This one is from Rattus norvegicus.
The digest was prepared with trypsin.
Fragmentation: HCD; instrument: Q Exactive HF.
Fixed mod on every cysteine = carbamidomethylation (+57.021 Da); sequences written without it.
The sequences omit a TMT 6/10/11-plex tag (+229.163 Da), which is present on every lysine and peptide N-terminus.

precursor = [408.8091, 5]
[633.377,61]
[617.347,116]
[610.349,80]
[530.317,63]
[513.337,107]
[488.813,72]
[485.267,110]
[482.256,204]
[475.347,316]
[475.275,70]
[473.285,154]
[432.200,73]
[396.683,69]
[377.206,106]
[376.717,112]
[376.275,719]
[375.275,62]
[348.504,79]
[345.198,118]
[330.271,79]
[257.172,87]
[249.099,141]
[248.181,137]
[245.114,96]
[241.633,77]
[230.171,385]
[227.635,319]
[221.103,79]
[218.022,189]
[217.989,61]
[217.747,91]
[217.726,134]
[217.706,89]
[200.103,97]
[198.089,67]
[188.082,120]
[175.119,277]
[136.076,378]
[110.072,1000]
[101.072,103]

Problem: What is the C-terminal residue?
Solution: K, lysine.

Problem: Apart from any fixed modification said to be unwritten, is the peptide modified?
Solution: Affirmative: oxidation on M4.

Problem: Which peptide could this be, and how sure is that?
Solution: DHYM(+15.99)AAHAEQQHK (prob. 0.99)

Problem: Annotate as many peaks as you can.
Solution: 376.275 is y1+ +K, 513.337 is y2+ +H, 257.172 is y2++, 485.267 is y6++, 345.198 is b1+ +D, 482.256 is b2+ +H, 241.633 is b2++, 396.683 is b4++ +YM(+15.99), 432.200 is b5++ +A, 376.717 is y4-NH3++, 101.072 is immonium Q, 110.072 is immonium H, 136.076 is immonium Y, 230.171 is cleaved tag

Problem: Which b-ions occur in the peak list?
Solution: b1, b2, b4 and b5.

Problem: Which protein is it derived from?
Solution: Cyclin T2 (Ccnt2, D3ZGL6), residues 450 to 462.